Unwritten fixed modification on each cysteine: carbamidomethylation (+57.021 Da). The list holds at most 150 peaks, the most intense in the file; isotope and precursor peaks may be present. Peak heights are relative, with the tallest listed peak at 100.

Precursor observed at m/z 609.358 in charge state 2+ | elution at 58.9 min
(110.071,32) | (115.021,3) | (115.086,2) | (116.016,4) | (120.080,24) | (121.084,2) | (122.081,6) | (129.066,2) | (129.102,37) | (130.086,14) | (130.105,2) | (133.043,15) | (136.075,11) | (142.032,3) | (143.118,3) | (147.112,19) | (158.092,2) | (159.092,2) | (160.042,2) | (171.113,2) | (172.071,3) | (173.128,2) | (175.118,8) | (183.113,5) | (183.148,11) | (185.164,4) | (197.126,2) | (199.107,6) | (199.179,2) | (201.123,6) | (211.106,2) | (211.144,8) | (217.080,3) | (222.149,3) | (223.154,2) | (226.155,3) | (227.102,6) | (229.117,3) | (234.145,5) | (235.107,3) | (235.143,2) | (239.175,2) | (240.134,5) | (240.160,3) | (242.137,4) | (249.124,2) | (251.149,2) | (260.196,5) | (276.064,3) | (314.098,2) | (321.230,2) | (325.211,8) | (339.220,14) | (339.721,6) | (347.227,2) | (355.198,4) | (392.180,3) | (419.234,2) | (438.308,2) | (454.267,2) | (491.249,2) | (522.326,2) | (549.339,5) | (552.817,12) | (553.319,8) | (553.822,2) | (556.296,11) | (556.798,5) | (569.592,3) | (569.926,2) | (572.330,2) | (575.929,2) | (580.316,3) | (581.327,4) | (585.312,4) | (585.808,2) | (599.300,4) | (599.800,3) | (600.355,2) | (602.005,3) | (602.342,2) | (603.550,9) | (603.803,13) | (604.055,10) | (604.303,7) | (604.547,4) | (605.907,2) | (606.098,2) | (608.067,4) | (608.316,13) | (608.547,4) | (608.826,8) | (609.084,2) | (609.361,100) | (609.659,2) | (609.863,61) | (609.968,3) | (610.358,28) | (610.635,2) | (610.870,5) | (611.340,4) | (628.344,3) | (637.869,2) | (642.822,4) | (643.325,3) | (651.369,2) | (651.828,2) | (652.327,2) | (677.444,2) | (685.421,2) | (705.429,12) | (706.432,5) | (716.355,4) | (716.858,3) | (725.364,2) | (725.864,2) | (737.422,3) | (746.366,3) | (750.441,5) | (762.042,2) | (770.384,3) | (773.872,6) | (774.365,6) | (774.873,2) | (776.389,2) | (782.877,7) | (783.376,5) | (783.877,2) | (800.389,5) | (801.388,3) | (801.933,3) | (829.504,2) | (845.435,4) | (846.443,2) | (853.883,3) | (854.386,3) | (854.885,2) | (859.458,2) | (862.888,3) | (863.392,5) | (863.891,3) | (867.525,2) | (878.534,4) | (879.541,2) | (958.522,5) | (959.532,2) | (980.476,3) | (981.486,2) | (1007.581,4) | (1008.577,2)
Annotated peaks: 609.36 precursor(2+) | 609.86 precursor(2+)+i | 129.10 y1-H2O | 147.11 y1 | 130.09 y1-NH3 | 552.82 y9(2+) | 183.15 a2 | 136.08 imm Y | 211.14 b2 | 553.32 y9(2+)+i | 260.20 y2 | 549.34 b5-H2O | 750.44 y6 | 958.52 b8 | 878.53 y7 | 1007.58 y8 | 355.20 int. PEK | 392.18 int. VEY | 746.37 int. PEKVEY | 859.46 b7 | 491.25 int. VEYV | 553.82 y9(2+)+2i | 879.54 y7+i | 651.37 y5 | 600.36 precursor-H2O(2+) | 1008.58 y8+i | 522.33 y4 | 959.53 b8+i | 454.27 int. PEKV | 130.11 y1-H2O+i
Proposed peptides:
1. LPEKVEYVIK (prob. 0.99)
PTMs: none
Chemical formula: C58H96N12O16
Theoretical neutral mass: 1216.7067 Da
Intensity explained: 39%
Observed mass: 1216.701 Da
Specificity: one end was not made by the enzyme
Stretches of unproven order: none

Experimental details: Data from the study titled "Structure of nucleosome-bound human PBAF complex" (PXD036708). Species sampled: Homo sapiens. Conditions of this sample: strain: Expi293F; material: purified recombinant PBAF complex bound to acetylated nucleosome; treatment: DSS cross-linking with ADP-BeF3. The protein sample was treated with trypsin for digestion. For these measurements the instrument was Q Exactive and fragmentation was done by HCD.